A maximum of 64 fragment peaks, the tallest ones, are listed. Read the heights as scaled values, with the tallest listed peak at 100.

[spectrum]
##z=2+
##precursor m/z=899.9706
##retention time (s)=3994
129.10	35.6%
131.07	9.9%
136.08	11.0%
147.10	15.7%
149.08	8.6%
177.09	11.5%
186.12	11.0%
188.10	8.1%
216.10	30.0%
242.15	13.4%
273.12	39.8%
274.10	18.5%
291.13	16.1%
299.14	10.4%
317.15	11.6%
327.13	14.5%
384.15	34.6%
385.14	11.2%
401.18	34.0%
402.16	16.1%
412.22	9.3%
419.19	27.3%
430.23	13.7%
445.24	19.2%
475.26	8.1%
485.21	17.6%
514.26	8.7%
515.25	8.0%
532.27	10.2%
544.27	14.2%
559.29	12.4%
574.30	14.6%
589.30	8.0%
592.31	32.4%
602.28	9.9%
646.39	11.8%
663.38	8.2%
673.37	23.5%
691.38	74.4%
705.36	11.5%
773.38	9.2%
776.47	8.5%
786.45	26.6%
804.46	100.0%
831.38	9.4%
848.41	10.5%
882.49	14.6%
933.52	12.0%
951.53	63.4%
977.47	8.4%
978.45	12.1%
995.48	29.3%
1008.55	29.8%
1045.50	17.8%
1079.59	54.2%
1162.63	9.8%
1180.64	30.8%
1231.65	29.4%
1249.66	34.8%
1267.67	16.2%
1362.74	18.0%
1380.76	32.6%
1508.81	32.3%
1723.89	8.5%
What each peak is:
- 804.46: b8
- 691.38: b7
- 951.53: b9
- 1079.59: b11
- 273.12: y3-H2O
- 1249.66: b13-H2O
- 401.18: y4-H2O
- 1380.76: b14
- 592.31: b6
- 1508.81: b15
- 1180.64: b12
- 216.10: int. NT
- 1008.55: b10
- 995.48: y10
- 419.19: y4
- 786.45: b8-H2O
- 673.37: b7-H2O
- 445.24: b5
- 274.10: y3-NH3
- 1362.74: b14-H2O
- 1267.67: b13
- 402.16: y4-NH3
- 291.13: y3
- 574.30: b6-H2O
- 430.23: int. TSLQ
- 242.15: int. LQ
- 978.45: y10-NH3
- 933.52: b9-H2O
- 317.15: b4
- 177.09: y2
- 186.12: int. GK
- 848.41: y9
- 299.14: b4-H2O
- 532.27: y5
- 602.28: y6-NH3
- 1162.63: b12-H2O
- 831.38: y9-NH3
- 773.38: y8-H2O
- 514.26: y5-H2O
- 1723.89: b17
- 776.47: a8
- 977.47: y10-H2O
- 663.38: a7
- 188.10: int. NT-CO
- 515.25: y5-NH3
Proposed peptide: GTTGKFVIFGATSLQNTG
Posterior probability: 99%
PTMs: none; Molecular formula: C80H127N21O26; Error: +0.3 ppm; Matched intensity: 78%; From protein: Sodium-coupled neutral amino acid symporter 1 (SLC38A1, Q9H2H9); Position in protein: 143-160

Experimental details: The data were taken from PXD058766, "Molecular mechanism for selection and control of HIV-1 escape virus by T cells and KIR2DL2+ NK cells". The study covers Homo sapiens and Human immunodeficiency virus 1. Conditions of this sample: strain: CD4.221-C*12:02; material: B lymphoblastoid cells; treatment: HIV-1 NL4-3 PolV472A infection; genotype: virus Pol V472A mutant; time: 3 days post infection; extract: HLA class I peptides (W6/32 immunoprecipitation); fraction: even fraction pool. These peptides were analyzed without prior protease digestion. Analysis was carried out on Q Exactive HF.